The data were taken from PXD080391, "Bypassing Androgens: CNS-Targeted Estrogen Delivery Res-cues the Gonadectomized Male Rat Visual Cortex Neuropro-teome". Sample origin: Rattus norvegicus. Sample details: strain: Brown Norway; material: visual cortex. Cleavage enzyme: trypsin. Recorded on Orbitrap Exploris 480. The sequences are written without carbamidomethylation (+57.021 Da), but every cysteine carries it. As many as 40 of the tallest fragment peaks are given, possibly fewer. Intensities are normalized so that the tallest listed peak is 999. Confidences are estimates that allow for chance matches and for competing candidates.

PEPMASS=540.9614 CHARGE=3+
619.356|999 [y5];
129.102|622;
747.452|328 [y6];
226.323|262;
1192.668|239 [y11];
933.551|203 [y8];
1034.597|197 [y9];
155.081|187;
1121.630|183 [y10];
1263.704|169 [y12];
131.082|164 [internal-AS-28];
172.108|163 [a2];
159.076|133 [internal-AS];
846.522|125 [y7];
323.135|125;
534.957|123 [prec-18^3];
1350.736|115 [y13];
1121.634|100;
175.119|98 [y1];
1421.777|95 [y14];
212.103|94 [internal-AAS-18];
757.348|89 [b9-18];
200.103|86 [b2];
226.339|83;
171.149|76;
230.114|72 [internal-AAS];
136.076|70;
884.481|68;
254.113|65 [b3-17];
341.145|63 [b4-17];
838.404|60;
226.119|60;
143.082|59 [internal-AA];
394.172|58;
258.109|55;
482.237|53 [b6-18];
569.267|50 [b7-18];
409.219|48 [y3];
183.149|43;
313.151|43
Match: QAASAASTSVKPIFSR, 99%
Calculated monoisotopic mass: 1619.8631 Da | Precursor error: -0.5 ppm | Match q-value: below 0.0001 | Protein match: NADH dehydrogenase [ubiquinone] 1 alpha subcomplex subunit 6 (Ndufa6, D4A3V2) | Position in protein: 10-25 | Species: Rattus norvegicus | Precursor neutral mass: 1619.862 Da